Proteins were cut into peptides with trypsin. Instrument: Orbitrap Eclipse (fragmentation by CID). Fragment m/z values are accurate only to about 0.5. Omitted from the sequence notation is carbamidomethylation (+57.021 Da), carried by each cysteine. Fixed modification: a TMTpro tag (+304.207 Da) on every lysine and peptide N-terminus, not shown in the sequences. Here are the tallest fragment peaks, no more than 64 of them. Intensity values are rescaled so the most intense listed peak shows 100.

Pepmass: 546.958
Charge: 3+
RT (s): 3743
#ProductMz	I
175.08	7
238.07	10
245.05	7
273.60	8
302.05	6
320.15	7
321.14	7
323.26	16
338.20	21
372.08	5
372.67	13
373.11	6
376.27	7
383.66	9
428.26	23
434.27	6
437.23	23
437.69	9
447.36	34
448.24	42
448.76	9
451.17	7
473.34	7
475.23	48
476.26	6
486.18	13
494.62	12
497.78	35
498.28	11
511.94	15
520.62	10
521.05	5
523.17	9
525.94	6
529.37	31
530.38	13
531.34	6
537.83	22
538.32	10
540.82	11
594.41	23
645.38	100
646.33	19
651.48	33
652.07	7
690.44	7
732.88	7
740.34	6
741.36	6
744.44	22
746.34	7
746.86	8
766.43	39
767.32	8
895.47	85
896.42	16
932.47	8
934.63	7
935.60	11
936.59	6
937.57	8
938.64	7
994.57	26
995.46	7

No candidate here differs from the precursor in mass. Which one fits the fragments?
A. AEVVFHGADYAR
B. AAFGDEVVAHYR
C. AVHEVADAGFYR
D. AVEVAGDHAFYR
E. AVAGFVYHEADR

Choice B, AAFGDEVVAHYR. The counts of b and y ions that match are 7 for A, 20 for B, 7 for C, 7 for D and 4 for E.

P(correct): 99%
Peak identities: y1 = 175.08, y2 = 338.20, y3 = 475.23, y3 2+ = 238.07, y4 2+ = 273.60, y5 = 645.38, y5 2+ = 323.26, y6 = 744.44, y6 2+ = 372.67, y7 2+ = 437.23, y8 2+ = 494.62, y9 2+ = 523.17, b1 = 376.27, b2 = 447.36, b3 = 594.41, b5 = 766.43, b6 = 895.47, b6 2+ = 448.24, b7 = 994.57, b7 2+ = 497.78, b11 2+ = 732.88, y2-H2O = 320.15, y2-NH3 = 321.14, y7-H2O 2+ = 428.26, b8-H2O 2+ = 538.32, b10 2+ or b4 = 651.48, y3 iso1 = 476.26, y5 iso1 = 646.33, b5 iso1 = 767.32, b6 iso1 = 896.42, b7 iso1 = 995.46